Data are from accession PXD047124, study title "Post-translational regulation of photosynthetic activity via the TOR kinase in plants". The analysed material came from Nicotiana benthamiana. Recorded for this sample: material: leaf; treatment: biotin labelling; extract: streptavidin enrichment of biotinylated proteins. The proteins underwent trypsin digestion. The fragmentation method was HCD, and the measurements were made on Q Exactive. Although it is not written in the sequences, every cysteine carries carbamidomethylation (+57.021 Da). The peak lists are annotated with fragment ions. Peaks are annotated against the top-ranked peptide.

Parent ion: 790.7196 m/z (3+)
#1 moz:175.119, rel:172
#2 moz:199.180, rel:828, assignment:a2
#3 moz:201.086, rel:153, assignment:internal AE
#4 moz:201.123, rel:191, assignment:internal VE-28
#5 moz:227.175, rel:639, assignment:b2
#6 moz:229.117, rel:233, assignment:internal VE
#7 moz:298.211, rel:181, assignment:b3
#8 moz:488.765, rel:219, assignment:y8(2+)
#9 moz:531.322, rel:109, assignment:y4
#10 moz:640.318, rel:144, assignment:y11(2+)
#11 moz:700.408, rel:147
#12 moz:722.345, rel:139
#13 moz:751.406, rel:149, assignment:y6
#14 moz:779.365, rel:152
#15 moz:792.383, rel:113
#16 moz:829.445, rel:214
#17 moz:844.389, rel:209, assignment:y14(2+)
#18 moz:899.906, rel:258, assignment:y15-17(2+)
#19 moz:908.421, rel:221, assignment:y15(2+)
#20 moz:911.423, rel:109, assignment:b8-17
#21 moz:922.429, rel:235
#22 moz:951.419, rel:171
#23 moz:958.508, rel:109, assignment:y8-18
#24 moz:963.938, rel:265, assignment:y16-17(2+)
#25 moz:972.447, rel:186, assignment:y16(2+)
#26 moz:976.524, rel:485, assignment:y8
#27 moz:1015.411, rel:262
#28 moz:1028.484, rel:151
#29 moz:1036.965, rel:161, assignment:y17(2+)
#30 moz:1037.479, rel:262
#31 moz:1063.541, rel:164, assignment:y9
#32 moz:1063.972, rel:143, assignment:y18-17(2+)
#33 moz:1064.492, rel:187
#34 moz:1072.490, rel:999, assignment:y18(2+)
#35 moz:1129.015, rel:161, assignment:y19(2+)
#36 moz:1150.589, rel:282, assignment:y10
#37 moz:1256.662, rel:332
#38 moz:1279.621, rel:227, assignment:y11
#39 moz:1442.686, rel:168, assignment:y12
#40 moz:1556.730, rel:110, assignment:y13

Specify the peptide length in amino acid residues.
It contains 20 residues.

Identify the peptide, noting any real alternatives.
ILAEQQMNYESSPQGYRVEK, secure

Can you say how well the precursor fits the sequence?
The theoretical value, m/z 790.7180, yields a relative error of +2.0 ppm.

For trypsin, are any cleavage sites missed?
Cleavage was missed after R17, for a total of 1.

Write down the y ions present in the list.
y4, y6, y8, y9, y10, y11, y12, y13, y14, y15, y16, y17, y18 and y19.

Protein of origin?
WEB family protein At5g55860 (LOC104236459, A0A1U7XP09, Nicotiana sylvestris), residues 577 to 596.